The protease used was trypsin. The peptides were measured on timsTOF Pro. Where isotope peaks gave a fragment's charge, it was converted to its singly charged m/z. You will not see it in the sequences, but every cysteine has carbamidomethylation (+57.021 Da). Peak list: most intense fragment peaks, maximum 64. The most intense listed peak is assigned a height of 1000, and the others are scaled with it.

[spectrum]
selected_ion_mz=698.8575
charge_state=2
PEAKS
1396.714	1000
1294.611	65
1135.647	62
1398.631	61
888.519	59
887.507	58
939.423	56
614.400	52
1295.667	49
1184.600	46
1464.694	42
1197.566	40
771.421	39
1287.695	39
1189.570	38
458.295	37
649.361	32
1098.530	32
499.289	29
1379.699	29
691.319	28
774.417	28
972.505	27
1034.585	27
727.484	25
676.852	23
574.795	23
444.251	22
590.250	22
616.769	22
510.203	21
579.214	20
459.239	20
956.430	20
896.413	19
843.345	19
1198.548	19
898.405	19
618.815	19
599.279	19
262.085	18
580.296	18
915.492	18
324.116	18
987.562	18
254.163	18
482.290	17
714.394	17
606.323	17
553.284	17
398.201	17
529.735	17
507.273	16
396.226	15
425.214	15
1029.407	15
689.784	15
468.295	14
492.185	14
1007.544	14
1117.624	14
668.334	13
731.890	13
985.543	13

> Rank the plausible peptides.
1) TCTFCLRPLTK: 99%

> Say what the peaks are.
y4 at 458.295, y5 at 614.400, y6 at 727.484, y7 at 887.507, y8 at 1034.585, y9 at 1135.647, y10 at 1295.667, b2 at 262.085, b4 at 510.203, b7 at 939.423, y9-18 at 1117.624, b4-18 at 492.185, p at 1396.714

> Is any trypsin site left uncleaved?
No.

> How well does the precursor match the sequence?
With a calculated m/z of 698.8574, the error comes to +0.1 ppm.

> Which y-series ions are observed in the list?
y4, y5, y6, y7, y8, y9 and y10.

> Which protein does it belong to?
Transforming growth factor beta-1-induced transcript 1 protein (TGFB1I1, O43294), residues 430 to 440.